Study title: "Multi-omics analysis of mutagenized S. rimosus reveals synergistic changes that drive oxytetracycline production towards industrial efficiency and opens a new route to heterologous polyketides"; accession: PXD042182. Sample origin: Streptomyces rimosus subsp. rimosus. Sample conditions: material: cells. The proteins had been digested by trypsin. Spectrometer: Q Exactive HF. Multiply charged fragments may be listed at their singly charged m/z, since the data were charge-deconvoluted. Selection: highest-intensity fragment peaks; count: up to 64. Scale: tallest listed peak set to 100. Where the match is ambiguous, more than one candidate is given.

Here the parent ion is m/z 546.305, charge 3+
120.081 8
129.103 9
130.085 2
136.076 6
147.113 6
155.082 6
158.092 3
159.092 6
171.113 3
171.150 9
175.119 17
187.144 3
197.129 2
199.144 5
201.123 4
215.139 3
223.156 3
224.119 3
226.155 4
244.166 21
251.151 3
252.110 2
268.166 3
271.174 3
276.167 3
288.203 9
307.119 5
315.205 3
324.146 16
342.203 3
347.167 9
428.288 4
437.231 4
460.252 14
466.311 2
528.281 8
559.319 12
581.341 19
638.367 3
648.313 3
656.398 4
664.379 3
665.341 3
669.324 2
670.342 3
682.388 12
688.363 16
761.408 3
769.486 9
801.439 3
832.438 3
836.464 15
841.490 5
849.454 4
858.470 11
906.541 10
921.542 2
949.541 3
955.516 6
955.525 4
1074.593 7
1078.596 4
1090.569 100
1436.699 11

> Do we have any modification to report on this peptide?
No, there is none to report.

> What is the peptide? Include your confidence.
  RLPVDTPGIEVIGDR (99%)

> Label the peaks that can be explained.
  581.341 b5
  175.119 y1
  688.363 y6
  836.464 b8
  460.252 y4
  559.319 y5
  682.388 b6
  858.470 y8
  347.167 y3
  955.516 y9
  1078.596 b10
  664.379 b6-H2O
  801.439 y7
  949.541 b9
  268.166 internal PGI
  342.203 internal IEV
  158.092 y1-NH3
  466.311 b4